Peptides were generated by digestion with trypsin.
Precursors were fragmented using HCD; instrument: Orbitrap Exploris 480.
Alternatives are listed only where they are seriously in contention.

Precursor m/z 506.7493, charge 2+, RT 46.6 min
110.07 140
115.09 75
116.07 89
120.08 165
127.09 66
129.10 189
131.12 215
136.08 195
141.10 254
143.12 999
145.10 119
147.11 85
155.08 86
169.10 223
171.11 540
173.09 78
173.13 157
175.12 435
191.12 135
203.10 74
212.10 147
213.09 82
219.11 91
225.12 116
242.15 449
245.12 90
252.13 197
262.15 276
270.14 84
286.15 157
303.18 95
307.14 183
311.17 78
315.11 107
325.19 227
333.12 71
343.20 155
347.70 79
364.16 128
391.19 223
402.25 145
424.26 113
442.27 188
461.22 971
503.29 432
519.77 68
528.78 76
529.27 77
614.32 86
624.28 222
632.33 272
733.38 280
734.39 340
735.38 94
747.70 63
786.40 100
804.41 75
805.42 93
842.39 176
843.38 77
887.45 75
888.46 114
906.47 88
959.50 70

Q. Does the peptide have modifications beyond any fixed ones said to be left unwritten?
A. Yes. Mods: carbamidomethylation on C8.

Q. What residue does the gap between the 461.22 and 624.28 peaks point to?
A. Difference 163.06, in line with tyrosine (Y) (residue mass 163.06).

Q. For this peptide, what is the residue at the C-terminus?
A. Lysine, i.e. K.

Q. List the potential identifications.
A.
* AVAFYPGC(cam)K (99%)

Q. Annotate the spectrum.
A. 143.12 (a2) | 461.22 (y4) | 171.11 (b2) | 242.15 (b3) | 624.28 (y5) | 136.08 (imm(Y)) | 129.10 (y1-H2O) | 307.14 (y2) | 842.39 (y7) | 120.08 (imm(F)) | 364.16 (y3) | 147.11 (y1)

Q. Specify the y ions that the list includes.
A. y1, y2, y3, y4, y5 and y7.

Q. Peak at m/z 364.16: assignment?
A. Ion y3 is the peak at m/z 364.16: the last 3 residues (GCK), charge 1+.

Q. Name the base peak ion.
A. It is a2 at m/z 143.12: the first 2 residues (AV), charge 1+, minus CO.